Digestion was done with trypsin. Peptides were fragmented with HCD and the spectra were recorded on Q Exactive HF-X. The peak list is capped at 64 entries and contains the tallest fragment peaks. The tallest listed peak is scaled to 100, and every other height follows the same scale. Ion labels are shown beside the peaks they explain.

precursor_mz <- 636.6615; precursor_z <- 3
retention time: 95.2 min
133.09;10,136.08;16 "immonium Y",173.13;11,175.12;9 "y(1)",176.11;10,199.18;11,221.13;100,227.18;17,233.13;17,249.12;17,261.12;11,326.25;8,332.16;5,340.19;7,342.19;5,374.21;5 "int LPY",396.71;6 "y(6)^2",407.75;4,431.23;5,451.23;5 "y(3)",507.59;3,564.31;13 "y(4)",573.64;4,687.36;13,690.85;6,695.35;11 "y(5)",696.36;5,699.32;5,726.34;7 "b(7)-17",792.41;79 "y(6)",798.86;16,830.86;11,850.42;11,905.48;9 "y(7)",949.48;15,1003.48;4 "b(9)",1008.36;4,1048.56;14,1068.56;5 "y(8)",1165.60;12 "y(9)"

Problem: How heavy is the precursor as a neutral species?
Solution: Computed: 1906.963 Da. Method: (m/z − 1.00728) × 3.

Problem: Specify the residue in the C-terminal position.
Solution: Arginine (R)

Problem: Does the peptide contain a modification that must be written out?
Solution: No reportable modification.

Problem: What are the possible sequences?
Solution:
1. NSNNTVLPYLPMLFER (99%)

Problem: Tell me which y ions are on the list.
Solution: y1, y3, y4, y5, y6, y7, y8 and y9.